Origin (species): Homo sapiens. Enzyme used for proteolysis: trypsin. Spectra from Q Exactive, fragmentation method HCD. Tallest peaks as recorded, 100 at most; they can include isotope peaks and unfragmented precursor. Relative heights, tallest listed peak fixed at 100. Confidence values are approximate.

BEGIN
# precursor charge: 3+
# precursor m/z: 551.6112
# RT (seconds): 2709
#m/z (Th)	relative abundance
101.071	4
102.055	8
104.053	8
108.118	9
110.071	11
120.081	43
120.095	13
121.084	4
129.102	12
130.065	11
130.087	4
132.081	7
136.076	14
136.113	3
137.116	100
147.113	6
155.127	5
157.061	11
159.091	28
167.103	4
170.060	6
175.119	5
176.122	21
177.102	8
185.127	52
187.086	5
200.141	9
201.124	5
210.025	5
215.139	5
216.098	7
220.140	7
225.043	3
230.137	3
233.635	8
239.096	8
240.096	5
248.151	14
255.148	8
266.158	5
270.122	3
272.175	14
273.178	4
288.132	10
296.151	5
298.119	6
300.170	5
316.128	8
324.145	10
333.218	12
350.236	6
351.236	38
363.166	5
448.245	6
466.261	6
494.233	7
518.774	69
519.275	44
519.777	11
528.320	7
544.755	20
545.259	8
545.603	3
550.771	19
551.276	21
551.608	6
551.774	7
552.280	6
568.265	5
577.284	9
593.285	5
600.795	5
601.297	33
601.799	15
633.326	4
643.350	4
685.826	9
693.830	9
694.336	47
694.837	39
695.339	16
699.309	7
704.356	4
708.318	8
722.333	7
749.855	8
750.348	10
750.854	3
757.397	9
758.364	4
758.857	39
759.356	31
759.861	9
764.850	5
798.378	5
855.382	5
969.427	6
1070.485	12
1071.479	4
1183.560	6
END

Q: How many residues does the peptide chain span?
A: Residue count: 12.

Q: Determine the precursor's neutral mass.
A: Applying (m/z − 1.00728) × 3 yields 1651.812 Da.

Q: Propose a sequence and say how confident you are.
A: K[+8.0142]EWLTNFMEDR[+10.0083]R[+10.0083], 0.99

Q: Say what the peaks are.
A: 185.127: y_1; 351.236: y_2; 176.122: y_2(2+); 466.261: y_3; 233.635: y_3(2+); 494.233: y_7(2+); 544.755: y_8(2+); 601.297: y_9(2+); 694.336: y_10(2+); 758.857: y_11(2+); 266.158: b_2; 1070.485: y_8-18; 685.826: y_10-17(2+); 749.855: y_11-18(2+); 750.348: y_11-17(2+); 545.603: prec-18(3+); 551.608: prec(3+); 215.139: int. LT; 216.098: int. TN; 272.175: int. WL-28; 288.132: int. EW-28; 298.119: int. EW-18; 300.170: int. WL; 316.128: int. EW; 363.166: int. TNF; 102.055: Imm-E; 104.053: Imm-M; 120.081: Imm-F; 159.091: Imm-W; 121.084: Imm-F 13C; 273.178: int. WL-28 13C; 545.259: y_8(2+) 13C; 601.799: y_9(2+) 13C; 694.837: y_10(2+) 13C; 695.339: y_10(2+) 13C2; 750.854: y_11-17(2+) 13C; 759.356: y_11(2+) 13C; 759.861: y_11(2+) 13C2; 1071.479: y_8-18 13C

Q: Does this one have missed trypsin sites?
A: The peptide contains none.

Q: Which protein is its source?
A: DNA topoisomerase 2-alpha (TOP2A, P11388), residues 662 to 673; it is shared, with other genes numbering 1.